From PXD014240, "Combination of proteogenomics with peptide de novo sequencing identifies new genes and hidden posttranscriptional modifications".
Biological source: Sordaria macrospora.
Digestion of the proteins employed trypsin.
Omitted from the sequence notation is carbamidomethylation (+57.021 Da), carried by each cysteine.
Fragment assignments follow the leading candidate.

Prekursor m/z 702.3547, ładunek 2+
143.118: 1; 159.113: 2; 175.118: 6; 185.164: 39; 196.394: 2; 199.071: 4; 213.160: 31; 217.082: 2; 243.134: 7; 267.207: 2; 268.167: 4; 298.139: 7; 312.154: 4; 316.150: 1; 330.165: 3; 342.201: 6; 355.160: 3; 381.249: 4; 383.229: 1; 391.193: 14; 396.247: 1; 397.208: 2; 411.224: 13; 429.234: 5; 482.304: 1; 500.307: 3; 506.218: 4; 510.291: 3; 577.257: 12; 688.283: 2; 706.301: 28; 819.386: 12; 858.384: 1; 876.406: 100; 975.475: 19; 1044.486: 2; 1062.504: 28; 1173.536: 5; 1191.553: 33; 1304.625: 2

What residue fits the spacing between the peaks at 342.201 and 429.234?
The observed gap, 87.033, agrees with the residue mass of serine (S), 87.032.

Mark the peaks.
175.118 y1 | 391.193 y3 | 506.218 y4 | 577.257 y5 | 706.301 y6 | 819.386 y7 | 876.406 y8 | 975.475 y9 | 1062.504 y10 | 1191.553 y11 | 1304.625 y12 | 213.160 b2 | 342.201 b3 | 429.234 b4 | 688.283 y6-H2O | 1044.486 y10-H2O | 1173.536 y11-H2O | 411.224 b4-H2O | 510.291 b5-H2O | 185.164 a2 | 199.071 int(ES-H2O) | 217.082 int(ES) | 243.134 int(LE) | 298.139 int(ESV-H2O) | 312.154 int(LES-H2O) | 316.150 int(ESV) | 330.165 int(LES)

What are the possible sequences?
VLESVGIEADSER (prob. 99%)

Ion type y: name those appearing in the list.
y1, y3, y4, y5, y6, y7, y8, y9, y10, y11 and y12.